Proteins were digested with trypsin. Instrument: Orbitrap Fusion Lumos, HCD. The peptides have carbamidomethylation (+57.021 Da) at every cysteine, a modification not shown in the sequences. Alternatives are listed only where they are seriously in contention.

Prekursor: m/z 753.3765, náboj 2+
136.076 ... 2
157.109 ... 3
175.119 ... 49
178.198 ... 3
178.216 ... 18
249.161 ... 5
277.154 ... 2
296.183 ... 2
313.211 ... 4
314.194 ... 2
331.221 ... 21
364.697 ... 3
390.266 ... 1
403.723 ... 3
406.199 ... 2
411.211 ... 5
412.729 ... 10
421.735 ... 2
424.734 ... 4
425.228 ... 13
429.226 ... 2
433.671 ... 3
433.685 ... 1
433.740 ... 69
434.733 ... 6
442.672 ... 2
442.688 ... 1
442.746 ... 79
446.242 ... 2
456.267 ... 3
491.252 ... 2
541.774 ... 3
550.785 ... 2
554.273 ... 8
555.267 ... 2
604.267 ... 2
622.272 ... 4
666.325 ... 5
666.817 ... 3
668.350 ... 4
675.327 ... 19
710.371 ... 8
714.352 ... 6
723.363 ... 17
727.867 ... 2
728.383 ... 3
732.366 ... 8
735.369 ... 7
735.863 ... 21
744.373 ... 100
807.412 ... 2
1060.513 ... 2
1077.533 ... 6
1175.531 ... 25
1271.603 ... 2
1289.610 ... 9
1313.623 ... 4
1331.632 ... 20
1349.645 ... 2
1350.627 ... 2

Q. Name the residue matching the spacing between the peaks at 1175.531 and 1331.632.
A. Between the peaks lies a gap of 156.101, matching arginine (R), for which the residue mass is 156.101.

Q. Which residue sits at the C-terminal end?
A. Arginine [R].

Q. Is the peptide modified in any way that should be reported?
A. Negative.

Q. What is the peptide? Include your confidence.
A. {"YIETDPANRDRR": 0.95}

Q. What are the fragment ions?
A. immonium Y (136.076) | y1-18 (157.109) | y1 (175.119) | a2 (249.161) | b2 (277.154) | y2-18 (313.211) | y2-17 (314.194) | y2 (331.221) | b3 (406.199) | y3-17 (429.226) | y7-18^2+ (433.740) | y7^2+ (442.746) | y3 (446.242) | y8-18^2+ (491.252) | y9-18^2+ (541.774) | y9^2+ (550.785) | int(PANRD) (554.273) | b5-18 (604.267) | b5 (622.272) | b11^2+ (666.325) | int(PANRDR) (710.371) | parent-18^2+ (744.373) | b9 (1060.513) | b10 (1175.531) | b11-18 (1313.623) | b11 (1331.632)

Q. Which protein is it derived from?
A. Gelsolin (GSN, Q3SX14, Bos taurus), residues 679 to 690; it is shared, with other genes numbering 2.

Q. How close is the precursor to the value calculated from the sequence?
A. The expected m/z is 753.3764, making the error +0.1 ppm.

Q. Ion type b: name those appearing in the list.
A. b2, b3, b5, b9, b10 and b11.

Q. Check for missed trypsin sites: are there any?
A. Missed cleavage count: 2; located after R9 and R11.